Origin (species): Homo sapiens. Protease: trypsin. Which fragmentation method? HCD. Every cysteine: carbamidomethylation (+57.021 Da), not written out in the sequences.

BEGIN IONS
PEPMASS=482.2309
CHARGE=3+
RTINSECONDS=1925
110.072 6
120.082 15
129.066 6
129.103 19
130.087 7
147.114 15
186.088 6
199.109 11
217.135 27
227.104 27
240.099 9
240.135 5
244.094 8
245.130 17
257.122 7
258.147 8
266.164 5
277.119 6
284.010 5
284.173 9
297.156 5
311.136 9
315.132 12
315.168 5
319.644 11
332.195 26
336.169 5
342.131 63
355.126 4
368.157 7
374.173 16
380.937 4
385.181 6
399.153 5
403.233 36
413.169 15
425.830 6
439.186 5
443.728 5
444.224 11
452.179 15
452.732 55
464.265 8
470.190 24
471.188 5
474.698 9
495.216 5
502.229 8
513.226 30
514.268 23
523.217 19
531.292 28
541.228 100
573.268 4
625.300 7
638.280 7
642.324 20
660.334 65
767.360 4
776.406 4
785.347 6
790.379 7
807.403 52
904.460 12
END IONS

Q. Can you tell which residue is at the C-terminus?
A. Lysine (K).

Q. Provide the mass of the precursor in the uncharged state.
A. Multiplying (m/z − 1.00728) by 3 gives a neutral mass of 1443.671 Da.

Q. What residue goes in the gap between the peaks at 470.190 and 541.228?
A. The match is alanine (A): gap 71.038, residue mass 71.037.

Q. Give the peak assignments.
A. 147.114: y1, 332.195: y3, 403.233: y4, 531.292: y5, 660.334: y6, 807.403: y7, 904.460: y8, 452.732: y8(2+), 227.104: b2, 342.131: b3, 413.169: b4, 470.190: b5, 541.228: b6, 638.280: b7, 785.347: b8, 129.103: y1-18, 130.087: y1-17, 258.147: y2-17, 315.168: y3-17, 514.268: y5-17, 642.324: y6-18, 790.379: y7-17, 443.728: y8-18(2+), 452.179: b5-18, 523.217: b6-18, 199.109: a2, 129.066: AG internal, 186.088: GQ internal, 217.135: PF-28 internal, 244.094: DAG internal, 245.130: PF internal, 277.119: FE internal, 297.156: AGAP internal, 315.132: DAGA internal, 374.173: PFE internal, 502.229: PFEQ internal, 573.268: PFEQA internal, 120.082: imm. F

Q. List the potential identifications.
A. PEDAGAPFEQAGQK
Assignment confidence: very strong

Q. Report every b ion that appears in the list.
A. b2, b3, b4, b5, b6, b7 and b8.